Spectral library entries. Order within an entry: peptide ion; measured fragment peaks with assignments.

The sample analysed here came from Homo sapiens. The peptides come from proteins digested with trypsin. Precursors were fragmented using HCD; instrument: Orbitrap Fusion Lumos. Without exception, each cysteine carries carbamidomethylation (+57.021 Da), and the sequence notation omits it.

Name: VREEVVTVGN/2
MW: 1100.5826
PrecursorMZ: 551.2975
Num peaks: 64
127.050 35
133.061 668 y1
141.066 30
157.097 31 int. VG
159.076 53
171.077 30
172.072 36 y2-H2O
173.056 772 y2-NH3
173.128 159 int. VT-CO
183.113 51 int. VT-H2O
187.071 131
190.082 846 y2
201.123 161 int. VT
239.150 30 b2-NH3
242.113 34
255.134 55
258.108 73
258.145 55 int. TVG
272.124 34 y3-NH3
282.181 36
289.150 205 y3
315.130 131
326.171 48
337.180 56
382.208 40
383.191 39
384.225 31
386.203 70
390.198 91 y4
398.222 163 b7-H2O++
400.219 151
404.214 428
407.227 111 b7++
410.204 29
428.213 36
433.758 90
483.257 26
497.235 25 b4-NH3
511.251 52
514.262 186 b4
520.279 36
585.336 54 a5
596.303 30 b5-NH3
613.331 406 b5
673.352 610
684.404 224 a6
696.368 110
712.399 718 b6
714.378 56
769.417 198
785.453 131 a7
795.437 782 b7-H2O
813.447 999 b7
840.495 74
843.458 45
868.489 159
870.468 32
884.521 549 a8
894.505 88 b8-H2O
912.516 788 b8
914.500 40
925.549 24
941.542 96 a9
969.537 649 b9
P(correct): 0.99